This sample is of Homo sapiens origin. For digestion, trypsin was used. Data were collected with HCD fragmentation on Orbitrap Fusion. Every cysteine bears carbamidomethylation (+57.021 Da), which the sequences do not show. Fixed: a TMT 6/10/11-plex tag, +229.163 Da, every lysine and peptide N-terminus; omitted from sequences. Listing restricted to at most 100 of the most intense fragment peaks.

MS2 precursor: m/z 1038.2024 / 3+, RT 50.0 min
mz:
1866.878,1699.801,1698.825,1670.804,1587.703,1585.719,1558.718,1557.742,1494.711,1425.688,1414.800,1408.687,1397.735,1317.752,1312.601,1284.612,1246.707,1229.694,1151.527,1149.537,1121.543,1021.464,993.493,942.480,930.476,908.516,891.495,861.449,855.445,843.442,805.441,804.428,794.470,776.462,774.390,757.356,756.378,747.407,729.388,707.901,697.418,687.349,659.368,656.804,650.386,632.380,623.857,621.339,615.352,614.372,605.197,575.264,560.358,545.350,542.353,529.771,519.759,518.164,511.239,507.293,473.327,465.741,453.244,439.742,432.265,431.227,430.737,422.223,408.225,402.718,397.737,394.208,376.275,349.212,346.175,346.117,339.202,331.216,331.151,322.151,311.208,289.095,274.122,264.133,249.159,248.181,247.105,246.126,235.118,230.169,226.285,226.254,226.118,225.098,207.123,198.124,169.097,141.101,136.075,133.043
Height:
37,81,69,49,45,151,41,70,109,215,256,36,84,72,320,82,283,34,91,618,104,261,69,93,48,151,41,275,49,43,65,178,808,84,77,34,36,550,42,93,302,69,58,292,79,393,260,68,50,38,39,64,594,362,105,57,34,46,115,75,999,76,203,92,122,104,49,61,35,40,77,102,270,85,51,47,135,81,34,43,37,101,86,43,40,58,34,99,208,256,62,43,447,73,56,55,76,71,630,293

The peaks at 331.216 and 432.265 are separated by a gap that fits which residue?
Observed 101.049, residue mass 101.048, matched to threonine (T).

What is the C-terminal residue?
Lysine [K].

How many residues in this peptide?
Number of residues: 24.

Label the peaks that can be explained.
133.043 is Imm-C(cam), 136.075 is Imm-Y, 141.101 is internal PA-CO, 169.097 is internal PA, 198.124 is internal PQ-CO, 207.123 is internal PH-CO, 225.098 is internal HS, 226.118 is internal PQ, 230.169 is tag ion, 235.118 is internal PH, 246.126 is internal LC-CO, 274.122 is internal LC, 289.095 is internal CQ, 322.151 is internal PHS, 331.216 is b1, 339.202 is internal PQI, 346.117 is internal GCQ, 349.212 is y4++, 376.275 is y1, 394.208 is internal PAPQ, 397.737 is y5++, 432.265 is b2, 453.244 is internal PQIN, 473.327 is y2, 507.293 is internal PAPQI, 542.353 is y3-H2O, 545.350 is b3, 560.358 is y3, 614.372 is b4-H2O, 623.857 is y9++, 632.380 is b4, 697.418 is y4, 707.901 is y11++, 747.407 is b5, 776.462 is y5-H2O, 794.470 is y5, 804.428 is b6, 843.442 is b7-H2O, 861.449 is b7, 908.516 is y6, 1121.543 is a9, 1149.537 is b9, 1246.707 is y9, 1284.612 is a10, 1312.601 is b10, 1317.752 is y10, 1414.800 is y11, 1425.688 is b11, 1585.719 is b12, 1866.878 is b15

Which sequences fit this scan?
TTLSN[Deamidated]GGCQYLCLPAPQINPHSPK
Confidence in the match: near certain, 99%

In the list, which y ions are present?
y1, y2, y3, y4, y5, y6, y9, y10 and y11.

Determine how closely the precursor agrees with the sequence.
We calculate m/z 1038.2035, so the error is -1.1 ppm.

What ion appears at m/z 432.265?
Peak at m/z 432.265, assigned b2: the first 2 residues (TT), charge 1+.

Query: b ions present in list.
b1, b2, b3, b4, b5, b6, b7, b9, b10, b11, b12 and b15.